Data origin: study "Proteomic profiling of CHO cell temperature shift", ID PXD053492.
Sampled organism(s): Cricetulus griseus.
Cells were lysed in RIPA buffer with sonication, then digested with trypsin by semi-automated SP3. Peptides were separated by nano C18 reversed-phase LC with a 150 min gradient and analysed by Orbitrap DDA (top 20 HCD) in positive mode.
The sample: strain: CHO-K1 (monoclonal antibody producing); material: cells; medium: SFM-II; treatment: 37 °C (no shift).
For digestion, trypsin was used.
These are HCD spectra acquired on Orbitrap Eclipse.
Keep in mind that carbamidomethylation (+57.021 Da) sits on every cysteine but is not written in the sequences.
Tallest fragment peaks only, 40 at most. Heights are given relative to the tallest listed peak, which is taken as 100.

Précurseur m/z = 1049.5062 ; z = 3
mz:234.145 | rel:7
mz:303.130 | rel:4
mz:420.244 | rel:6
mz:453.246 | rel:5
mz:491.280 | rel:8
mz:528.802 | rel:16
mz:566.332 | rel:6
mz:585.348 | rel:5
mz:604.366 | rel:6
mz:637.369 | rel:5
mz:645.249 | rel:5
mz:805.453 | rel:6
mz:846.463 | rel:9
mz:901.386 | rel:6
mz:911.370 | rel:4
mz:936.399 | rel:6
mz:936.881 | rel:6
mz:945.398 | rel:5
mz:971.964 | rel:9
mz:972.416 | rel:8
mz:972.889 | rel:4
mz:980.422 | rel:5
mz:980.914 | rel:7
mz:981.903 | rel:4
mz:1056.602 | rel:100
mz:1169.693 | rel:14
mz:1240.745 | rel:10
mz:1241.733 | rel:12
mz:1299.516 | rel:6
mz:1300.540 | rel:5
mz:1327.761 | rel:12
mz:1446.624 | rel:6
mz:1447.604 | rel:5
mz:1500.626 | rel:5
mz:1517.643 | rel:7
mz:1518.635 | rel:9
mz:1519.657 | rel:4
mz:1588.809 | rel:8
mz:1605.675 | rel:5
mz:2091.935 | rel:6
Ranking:
#1 EVEGM(+15.99)TPEHCIFASNTSALPINQIASVSK, 0.90
Mods: oxidation on M5; Molecular formula: C134H216N36O47S2; Precursor mass error: -2.9 ppm; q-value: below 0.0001; Protein: Trifunctional enzyme subunit alpha, mitochondrial (Hadha, G3GXQ3); Location: 461-489; Taxon: Cricetulus griseus; Order taken from the database: E1-I11, S14-T16, P20-I21, N22-Q23, S26-V27, S28-K29
Fragment ions: 1056.602 [y10+] | 528.802 [y10++] | 1169.693 [y11+] | 1327.761 [y13+] | 1240.745 [y12+] | 1518.635 [b13+ 13C] | 846.463 [y8+] | 491.280 [y5+] | 1517.643 [b13+] | 234.145 [y2+] | 980.914 [b18-NH3++] | 1446.624 [b12+] | 1299.516 [b11+] | 901.386 [b16-H2O++] | 604.366 [y6+] | 566.332 [internal-PINQI] | 420.244 [y4+] | 637.369 [internal-PINQIA] | 585.348 [y11++] | 945.398 [b17-NH3++] | 980.422 [b18-H2O++] | 645.249 [b6-H2O+] | 453.246 [internal-PINQ] | 303.130 [internal-SNT]